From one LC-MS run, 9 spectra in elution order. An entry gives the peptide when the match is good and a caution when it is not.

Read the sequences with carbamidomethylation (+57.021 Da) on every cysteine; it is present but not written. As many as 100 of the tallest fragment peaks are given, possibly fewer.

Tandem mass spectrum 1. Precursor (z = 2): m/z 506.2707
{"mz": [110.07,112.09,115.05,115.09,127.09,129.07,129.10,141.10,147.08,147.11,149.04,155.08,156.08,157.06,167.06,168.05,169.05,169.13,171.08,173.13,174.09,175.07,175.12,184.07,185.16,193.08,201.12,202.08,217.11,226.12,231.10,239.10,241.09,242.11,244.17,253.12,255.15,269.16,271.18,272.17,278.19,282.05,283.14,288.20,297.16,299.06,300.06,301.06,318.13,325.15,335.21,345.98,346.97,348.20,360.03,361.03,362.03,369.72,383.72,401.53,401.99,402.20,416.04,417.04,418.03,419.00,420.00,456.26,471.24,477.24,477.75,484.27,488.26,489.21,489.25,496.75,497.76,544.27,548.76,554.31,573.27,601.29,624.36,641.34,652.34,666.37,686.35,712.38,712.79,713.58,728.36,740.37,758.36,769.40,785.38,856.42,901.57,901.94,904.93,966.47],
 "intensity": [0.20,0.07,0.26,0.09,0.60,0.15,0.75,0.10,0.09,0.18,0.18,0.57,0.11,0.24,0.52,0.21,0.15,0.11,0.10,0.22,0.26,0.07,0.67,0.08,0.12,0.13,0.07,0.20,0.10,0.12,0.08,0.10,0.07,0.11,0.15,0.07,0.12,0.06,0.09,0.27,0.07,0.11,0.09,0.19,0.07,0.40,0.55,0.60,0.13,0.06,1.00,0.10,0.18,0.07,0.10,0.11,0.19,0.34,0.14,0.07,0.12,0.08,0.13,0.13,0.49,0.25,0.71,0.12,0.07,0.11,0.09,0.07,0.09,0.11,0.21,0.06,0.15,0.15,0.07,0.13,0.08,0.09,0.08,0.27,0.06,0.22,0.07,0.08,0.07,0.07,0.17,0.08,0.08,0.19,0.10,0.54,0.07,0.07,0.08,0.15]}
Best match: not identified

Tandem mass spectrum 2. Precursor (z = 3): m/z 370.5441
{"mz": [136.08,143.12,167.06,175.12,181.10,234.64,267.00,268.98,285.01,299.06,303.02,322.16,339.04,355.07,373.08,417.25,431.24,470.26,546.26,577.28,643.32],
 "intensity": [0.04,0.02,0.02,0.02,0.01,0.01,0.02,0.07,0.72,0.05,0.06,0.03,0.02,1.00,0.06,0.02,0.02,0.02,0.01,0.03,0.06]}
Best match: GLGISVDHRR
Assignment confidence: 0.55
Could also be: another sequence or form (0.45)
Peak annotations: a2 (143.12), y1 (175.12), y3 2+ (234.64), y8 2+ (470.26)

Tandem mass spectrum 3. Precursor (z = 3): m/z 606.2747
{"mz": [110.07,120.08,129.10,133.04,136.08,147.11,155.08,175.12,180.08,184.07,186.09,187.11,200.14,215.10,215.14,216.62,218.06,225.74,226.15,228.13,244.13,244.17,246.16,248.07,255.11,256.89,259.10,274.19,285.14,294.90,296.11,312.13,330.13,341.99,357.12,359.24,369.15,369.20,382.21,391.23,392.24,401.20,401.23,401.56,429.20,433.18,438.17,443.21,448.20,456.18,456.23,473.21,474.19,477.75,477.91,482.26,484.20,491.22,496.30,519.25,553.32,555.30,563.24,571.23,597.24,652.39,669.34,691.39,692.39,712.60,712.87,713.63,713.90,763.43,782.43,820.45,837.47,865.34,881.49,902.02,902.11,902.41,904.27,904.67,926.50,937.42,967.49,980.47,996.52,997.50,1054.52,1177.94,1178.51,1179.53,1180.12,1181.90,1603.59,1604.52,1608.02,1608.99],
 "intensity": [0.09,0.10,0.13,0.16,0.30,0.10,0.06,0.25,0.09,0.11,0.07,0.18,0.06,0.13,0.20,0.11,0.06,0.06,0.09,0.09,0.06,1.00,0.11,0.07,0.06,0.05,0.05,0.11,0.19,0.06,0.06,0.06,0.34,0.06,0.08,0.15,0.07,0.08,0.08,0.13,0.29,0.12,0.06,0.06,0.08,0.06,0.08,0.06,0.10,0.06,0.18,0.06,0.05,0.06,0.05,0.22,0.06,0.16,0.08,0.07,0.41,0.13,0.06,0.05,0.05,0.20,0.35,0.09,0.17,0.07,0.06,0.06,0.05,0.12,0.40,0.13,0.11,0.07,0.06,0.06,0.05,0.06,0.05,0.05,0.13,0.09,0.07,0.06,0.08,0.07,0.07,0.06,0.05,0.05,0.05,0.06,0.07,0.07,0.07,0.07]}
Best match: unknown

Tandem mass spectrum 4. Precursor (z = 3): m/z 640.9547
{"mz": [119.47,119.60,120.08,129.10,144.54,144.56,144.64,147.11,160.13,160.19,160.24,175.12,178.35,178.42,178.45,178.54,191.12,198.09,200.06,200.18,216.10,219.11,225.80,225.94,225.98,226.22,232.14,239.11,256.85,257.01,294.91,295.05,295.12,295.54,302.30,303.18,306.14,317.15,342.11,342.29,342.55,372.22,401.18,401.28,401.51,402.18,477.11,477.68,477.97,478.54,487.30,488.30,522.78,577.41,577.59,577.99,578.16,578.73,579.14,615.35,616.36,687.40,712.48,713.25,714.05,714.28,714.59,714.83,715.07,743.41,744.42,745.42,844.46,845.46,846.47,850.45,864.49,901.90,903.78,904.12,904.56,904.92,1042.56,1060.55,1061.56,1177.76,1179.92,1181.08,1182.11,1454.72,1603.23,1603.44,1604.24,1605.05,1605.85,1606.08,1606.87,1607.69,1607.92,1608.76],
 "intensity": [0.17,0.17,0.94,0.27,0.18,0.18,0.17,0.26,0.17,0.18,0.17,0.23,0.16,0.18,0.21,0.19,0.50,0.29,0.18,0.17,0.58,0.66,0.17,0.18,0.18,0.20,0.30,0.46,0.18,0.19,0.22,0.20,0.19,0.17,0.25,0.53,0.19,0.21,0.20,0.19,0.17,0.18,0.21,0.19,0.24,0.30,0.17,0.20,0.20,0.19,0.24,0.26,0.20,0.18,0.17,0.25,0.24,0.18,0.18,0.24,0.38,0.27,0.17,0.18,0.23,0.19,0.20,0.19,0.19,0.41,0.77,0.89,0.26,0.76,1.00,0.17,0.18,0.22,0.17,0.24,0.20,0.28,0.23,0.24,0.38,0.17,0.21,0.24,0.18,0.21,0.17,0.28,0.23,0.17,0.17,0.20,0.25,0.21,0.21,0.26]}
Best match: none found

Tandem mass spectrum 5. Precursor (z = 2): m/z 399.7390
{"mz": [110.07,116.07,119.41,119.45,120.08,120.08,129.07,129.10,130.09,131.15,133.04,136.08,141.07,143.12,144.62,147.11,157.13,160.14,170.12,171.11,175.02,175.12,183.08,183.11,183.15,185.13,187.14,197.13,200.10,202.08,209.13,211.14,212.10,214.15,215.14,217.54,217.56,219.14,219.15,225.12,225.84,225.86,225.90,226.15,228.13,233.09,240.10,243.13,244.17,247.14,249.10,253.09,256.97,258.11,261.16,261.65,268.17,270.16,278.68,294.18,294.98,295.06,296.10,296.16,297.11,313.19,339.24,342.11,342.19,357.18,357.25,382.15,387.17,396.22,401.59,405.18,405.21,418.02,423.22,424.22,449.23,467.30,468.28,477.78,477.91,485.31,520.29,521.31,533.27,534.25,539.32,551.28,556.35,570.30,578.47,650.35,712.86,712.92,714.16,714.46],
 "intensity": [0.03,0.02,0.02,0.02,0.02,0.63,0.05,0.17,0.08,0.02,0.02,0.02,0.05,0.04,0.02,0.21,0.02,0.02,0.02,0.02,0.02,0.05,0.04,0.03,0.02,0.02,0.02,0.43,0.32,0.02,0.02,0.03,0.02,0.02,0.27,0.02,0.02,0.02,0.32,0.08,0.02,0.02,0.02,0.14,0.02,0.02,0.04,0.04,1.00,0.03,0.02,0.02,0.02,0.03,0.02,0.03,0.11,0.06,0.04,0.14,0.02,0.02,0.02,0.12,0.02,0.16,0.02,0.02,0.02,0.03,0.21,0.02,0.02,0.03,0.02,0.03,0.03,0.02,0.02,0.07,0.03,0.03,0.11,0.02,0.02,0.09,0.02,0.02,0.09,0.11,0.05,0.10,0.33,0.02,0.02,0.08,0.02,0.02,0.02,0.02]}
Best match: ELAQIPK
Assignment confidence: 0.90
Could also be: none
Peak annotations: y1-H2O (129.10), y1-NH3 (130.09), y1 (147.11), a2 (215.14), b2-H2O (225.12), y2-H2O (226.15), b2 (243.13), y2 (244.17), y5-NH3 2+ (270.16), y5 2+ (278.68), b3-H2O (296.16), int(LAQ) (313.19), y3-H2O (339.24), y3 (357.25), b4-H2O (424.22), y4-H2O (467.30), y4-NH3 (468.28), y4 (485.31), y5-NH3 (539.32), y5 (556.35)

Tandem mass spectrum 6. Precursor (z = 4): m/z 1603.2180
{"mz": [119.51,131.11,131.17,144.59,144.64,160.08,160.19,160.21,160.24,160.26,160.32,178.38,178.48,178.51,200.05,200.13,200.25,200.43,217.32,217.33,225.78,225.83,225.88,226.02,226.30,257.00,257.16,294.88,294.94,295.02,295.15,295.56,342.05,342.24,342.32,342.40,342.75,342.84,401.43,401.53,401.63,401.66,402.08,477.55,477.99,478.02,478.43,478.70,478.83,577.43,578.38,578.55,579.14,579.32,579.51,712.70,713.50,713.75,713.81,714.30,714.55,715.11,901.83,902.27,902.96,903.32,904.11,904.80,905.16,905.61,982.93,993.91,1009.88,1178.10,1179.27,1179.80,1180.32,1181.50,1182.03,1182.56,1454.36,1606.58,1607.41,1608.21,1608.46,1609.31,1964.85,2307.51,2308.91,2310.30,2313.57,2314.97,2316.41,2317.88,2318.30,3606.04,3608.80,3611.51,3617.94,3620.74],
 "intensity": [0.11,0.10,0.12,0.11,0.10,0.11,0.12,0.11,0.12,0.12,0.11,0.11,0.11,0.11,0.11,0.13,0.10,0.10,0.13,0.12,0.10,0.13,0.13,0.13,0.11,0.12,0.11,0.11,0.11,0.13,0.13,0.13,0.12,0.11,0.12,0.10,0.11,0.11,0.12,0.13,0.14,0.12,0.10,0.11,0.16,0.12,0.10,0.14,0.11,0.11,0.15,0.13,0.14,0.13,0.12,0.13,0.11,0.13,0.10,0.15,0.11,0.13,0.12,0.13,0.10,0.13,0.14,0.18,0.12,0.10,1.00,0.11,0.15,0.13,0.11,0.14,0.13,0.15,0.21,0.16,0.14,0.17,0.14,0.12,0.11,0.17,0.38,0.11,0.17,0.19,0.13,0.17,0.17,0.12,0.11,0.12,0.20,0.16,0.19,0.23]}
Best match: no reliable match

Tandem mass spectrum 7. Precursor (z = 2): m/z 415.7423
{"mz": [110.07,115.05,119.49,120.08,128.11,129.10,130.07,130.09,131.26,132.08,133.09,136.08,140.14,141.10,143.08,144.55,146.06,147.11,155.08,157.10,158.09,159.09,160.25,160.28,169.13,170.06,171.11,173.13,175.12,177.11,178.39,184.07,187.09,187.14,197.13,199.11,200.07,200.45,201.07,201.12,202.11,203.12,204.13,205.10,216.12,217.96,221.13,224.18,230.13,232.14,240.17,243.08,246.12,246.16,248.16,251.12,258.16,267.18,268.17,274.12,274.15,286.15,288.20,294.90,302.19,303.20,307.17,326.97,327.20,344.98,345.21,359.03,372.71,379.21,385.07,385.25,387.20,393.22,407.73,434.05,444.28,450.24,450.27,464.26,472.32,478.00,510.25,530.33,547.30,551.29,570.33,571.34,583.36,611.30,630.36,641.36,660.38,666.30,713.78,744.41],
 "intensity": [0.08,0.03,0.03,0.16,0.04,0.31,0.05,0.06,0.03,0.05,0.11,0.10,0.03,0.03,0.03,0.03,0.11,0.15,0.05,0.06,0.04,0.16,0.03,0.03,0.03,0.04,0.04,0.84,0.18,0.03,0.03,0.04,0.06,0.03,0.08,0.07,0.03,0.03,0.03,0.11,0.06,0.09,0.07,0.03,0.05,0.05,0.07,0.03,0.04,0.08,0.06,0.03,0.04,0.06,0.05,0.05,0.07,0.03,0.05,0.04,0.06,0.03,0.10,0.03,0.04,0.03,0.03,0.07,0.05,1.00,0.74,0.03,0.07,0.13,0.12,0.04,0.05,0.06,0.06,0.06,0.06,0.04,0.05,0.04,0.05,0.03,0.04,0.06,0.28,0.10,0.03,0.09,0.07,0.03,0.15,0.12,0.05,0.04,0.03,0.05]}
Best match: SIWVPTK
Assignment confidence: 0.70
Could also be: another sequence or form (0.30)
Peak annotations: y1-H2O (129.10), y1-NH3 (130.09), y1 (147.11), imm. W (159.09), a2 (173.13), b2 (201.12), y2 (248.16), y5-NH3 2+ (307.17), y3-H2O (327.20), y3 (345.21), b3 (387.20), y4 (444.28), y5 (630.36)

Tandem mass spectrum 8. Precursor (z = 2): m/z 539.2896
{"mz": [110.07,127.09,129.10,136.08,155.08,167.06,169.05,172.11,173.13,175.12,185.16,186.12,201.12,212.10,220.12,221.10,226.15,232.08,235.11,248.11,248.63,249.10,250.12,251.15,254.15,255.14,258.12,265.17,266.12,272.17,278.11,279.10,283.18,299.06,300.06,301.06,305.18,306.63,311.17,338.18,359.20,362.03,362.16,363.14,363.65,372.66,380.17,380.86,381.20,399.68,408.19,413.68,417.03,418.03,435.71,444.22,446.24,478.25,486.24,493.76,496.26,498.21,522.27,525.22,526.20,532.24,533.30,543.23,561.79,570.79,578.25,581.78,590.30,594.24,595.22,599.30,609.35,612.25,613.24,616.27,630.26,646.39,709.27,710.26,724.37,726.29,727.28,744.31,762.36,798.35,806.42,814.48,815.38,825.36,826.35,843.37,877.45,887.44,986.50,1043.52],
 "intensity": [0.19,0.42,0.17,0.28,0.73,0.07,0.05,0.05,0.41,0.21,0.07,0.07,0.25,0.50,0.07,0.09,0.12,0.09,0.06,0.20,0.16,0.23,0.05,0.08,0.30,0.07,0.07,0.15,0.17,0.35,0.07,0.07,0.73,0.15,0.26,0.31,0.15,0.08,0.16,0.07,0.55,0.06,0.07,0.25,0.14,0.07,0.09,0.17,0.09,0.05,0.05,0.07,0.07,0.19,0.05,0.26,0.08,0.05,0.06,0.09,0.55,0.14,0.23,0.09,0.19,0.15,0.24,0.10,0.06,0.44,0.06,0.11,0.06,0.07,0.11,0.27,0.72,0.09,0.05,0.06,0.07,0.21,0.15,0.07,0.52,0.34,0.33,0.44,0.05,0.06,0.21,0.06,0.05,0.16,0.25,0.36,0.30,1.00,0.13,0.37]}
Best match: SLACLSSIAR
Assignment confidence: 0.85
Could also be: another sequence or form (0.15)
Peak annotations: a2 (173.13), y1 (175.12), b2 (201.12), b3-H2O (254.15), y5 (533.30), y6 (646.39), y7 (806.42), y8 (877.45)
Probable co-eluting peptide: QHNYSNVIGPGVYDIHSPR (4+), giving b2 (266.12), y2 (272.17), y3 (359.20), b3 (380.17), y4 (496.26), b4 (543.23), y5 (609.35), b5 (630.26), y6 (724.37), b6 (744.31), b7 (843.37), y7 (887.44), y8 (986.50), y9 (1043.52)

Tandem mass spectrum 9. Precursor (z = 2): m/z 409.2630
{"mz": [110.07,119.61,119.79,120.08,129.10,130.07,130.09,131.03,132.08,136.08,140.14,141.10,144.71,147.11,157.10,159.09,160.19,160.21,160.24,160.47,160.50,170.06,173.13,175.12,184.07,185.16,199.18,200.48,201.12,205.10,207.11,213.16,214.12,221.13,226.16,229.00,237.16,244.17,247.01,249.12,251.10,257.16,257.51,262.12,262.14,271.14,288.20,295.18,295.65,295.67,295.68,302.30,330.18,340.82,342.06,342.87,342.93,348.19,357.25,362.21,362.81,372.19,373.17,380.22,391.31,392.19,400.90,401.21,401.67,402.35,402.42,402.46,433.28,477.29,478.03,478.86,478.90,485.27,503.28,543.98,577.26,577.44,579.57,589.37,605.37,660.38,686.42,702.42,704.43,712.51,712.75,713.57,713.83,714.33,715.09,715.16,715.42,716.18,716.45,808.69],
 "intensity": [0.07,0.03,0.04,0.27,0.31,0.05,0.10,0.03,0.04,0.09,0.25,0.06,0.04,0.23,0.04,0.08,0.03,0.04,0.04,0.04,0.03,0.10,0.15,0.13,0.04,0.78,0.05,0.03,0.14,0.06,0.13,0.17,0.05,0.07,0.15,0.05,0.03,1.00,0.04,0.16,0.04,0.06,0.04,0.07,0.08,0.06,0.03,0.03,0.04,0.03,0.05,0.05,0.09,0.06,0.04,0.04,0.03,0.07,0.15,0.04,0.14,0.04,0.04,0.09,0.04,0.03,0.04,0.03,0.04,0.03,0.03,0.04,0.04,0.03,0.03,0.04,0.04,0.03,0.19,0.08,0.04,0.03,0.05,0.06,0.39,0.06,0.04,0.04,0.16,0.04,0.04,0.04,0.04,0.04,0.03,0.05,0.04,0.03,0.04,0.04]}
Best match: IVTFLPK
Assignment confidence: 0.65
Could also be: another sequence or form (0.35)
Peak annotations: imm. F (120.08), y1-H2O (129.10), y1-NH3 (130.09), y1 (147.11), a2 (185.16), b2 (213.16), y2-H2O (226.16), y2 (244.17), int(VTF-H2O) (330.18), int(VTF) (348.19), y3 (357.25), int(TFL) (362.21), y5 (605.37), y6-H2O (686.42), y6 (704.43)

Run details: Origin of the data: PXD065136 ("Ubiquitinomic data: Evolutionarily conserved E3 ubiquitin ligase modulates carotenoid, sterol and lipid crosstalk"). Sample organism: Phaffia rhodozyma. The study asks how the E3 ubiquitin ligase PTR1 regulates carotenoid, sterol and lipid metabolism in the astaxanthin-producing yeast Xanthophyllomyces dendrorhous. Ubiquitinated peptides from wild-type strain CBS 6938 cells were compared with those from a PTR1-disrupted mutant. Conditions of this sample: strain: CBS 6938; genotype: wild type; material: cells; time: 12 h culture; extract: K-ε-GG ubiquitin remnant peptide enrichment. Digestion of the proteins employed trypsin. Run on Q Exactive HF-X, fragmented with HCD.